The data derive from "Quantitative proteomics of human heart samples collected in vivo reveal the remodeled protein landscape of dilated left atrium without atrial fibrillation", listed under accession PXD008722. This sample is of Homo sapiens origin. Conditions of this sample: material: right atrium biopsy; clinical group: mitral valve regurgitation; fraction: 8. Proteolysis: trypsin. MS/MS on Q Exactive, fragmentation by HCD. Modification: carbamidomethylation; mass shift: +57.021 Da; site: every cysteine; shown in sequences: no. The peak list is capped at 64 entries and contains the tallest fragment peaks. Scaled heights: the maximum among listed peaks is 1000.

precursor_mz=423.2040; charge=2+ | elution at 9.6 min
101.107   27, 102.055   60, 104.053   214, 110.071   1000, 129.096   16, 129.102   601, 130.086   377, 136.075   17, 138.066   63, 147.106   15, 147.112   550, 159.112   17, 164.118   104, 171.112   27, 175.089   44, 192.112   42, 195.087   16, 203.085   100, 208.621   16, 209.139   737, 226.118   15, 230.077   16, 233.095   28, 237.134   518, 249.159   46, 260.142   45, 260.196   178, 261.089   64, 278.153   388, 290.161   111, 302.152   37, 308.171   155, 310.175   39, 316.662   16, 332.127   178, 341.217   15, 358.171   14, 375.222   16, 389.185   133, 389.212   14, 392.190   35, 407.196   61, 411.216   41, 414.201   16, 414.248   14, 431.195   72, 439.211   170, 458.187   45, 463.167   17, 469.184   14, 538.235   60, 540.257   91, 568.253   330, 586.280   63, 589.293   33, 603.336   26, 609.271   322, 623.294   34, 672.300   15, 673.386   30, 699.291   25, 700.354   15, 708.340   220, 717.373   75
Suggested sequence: HVAMEMK, 0.99
Chemical formula: C35H60N10O10S2
Monoisotopic mass: 844.3935 Da
Precursor mass error: -0.1 ppm
Backbone bonds with an ion: 6 of 6
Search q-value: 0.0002
Order not fixed by the main ion series: none
Ion assignments: imm. H (110.071); a2 (209.139); y1-H2O (129.102); y1 (147.112); b2 (237.134); y2 (278.153); y1-NH3 (130.086); b5 (568.253); y5 (609.271); y6 (708.340); imm. M (104.053); internal AME (332.127); b4 (439.211); b3 (308.171); y3-H2O (389.185); b3-H2O (290.161); internal AM (203.085); a5 (540.257); internal VAME (431.195); internal ME (261.089); y3 (407.196); y4 (538.235); imm. E (102.055); y2-H2O (260.142); internal AM-CO (175.089); a4 (411.216); internal VAM (302.152); internal ME-CO (233.095); imm. K (101.107); internal VA (171.112); b6 (699.291); internal AMEM (463.167); p-H2O^2 (414.201)